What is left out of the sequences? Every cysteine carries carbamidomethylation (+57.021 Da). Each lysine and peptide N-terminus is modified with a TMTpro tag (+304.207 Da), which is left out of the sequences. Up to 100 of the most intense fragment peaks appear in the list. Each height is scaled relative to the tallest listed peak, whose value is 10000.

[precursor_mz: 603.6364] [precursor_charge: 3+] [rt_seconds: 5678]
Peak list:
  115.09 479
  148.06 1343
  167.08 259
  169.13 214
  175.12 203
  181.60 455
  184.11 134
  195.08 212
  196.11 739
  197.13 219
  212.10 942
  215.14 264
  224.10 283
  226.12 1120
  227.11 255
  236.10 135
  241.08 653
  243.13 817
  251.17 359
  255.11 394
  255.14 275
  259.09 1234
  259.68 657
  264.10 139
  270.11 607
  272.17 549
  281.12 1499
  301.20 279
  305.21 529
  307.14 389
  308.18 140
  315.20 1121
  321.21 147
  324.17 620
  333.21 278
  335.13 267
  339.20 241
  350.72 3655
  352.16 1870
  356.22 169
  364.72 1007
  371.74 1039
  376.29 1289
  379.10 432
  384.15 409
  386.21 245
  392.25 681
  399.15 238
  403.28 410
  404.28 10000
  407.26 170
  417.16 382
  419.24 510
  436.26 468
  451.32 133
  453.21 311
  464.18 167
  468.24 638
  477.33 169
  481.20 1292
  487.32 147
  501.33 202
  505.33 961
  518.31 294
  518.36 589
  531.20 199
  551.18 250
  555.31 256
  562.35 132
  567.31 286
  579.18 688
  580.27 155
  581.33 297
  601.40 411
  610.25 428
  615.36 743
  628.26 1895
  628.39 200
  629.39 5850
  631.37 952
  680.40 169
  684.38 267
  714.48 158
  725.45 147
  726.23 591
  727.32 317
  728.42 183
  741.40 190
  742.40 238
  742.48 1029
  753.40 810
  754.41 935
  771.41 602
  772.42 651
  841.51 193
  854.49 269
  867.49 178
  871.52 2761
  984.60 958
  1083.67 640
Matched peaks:
148.06 → y1
169.13 → int(VP-CO)
184.11 → int(PN-CO)
197.13 → int(VP)
212.10 → int(PN)
215.14 → int(LE-CO)
226.12 → int(PQ)
243.13 → int(LE)
259.09 → y2-H2O
305.21 → cleaved tag
339.20 → int(PQL)
356.22 → int(LEI)
376.29 → a1
379.10 → int(PNS[Phospho])
404.28 → b1
417.16 → y4-H3PO4
468.24 → int(PQLE)
501.33 → b2
531.20 → y5-H3PO4
579.18 → int(PNS[Phospho]AE)
581.33 → int(PQLEI)
601.40 → a3
628.26 → y6-H3PO4
629.39 → b3
680.40 → int(PQLEIV)
714.48 → a4
725.45 → b4-NH3
726.23 → y6
727.32 → y7-H3PO4
742.48 → b4
854.49 → b5-NH3
871.52 → b5
984.60 → b6
1083.67 → b7
Top candidate: VPQLEIVPNS[Phospho]AEE - near certain
PTMs: phosphorylation on S10 | Elemental formula: C70[13C]7H127N16[15N]2O29P | Matched intensity: 52% | Cleavages seen: 8 of 12 | From protein: Alpha-S1-casein (CSN1S1, P02662) | Location: 121-133 | Organism: Bos taurus | Measured neutral mass: 1807.887 Da | Specificity: one end was not made by the enzyme | Order not fixed by the main ion series: P8-E12

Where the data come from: The sample originates from Mus musculus. Digestion: trypsin. Tandem mass spectra were obtained by HCD.